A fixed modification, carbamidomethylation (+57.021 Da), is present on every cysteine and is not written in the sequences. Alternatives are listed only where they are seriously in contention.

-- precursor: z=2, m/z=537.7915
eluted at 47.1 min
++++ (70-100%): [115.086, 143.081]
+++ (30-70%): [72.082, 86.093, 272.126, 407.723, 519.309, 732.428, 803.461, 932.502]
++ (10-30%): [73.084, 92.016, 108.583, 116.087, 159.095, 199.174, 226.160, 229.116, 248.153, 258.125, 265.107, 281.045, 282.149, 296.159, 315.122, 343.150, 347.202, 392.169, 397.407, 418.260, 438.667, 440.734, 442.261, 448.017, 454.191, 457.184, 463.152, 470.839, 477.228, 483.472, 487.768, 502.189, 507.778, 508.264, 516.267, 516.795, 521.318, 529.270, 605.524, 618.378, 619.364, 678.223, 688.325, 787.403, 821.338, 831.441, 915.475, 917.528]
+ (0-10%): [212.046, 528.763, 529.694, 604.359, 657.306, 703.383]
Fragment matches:
- y4, 418.260
- y5, 519.309
- y6, 618.378
- y7, 732.428
- y8, 803.461
- y9, 932.502
- b1, 143.081
- b2, 272.126
- y9-NH3, 915.475
- a1, 115.086
- prec-NH3++, 529.270
- immonium V, 72.082
Shortlist:
- (carb)-VEANVTAVTK (confidence 80%)
Observed mass: 1073.568 Da

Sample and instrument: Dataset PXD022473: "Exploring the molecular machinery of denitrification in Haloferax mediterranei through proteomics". Taxonomy: Haloferax mediterranei ATCC 33500. The sample: strain: R-4 (ATCC 33500); material: membrane fraction (detergent micelles); genotype: wild type; treatment: anaerobic with 50 mM nitrate (denitrifying); time: 6 days anaerobic incubation; medium: 20% salt water with 0.5% yeast extract; extract: Triton X-100 solubilised membrane proteins; method: reversed-phase peptide LC, positive ESI QTOF, Auto MS/MS. Cleavage enzyme: trypsin. The fragmentation method was CID.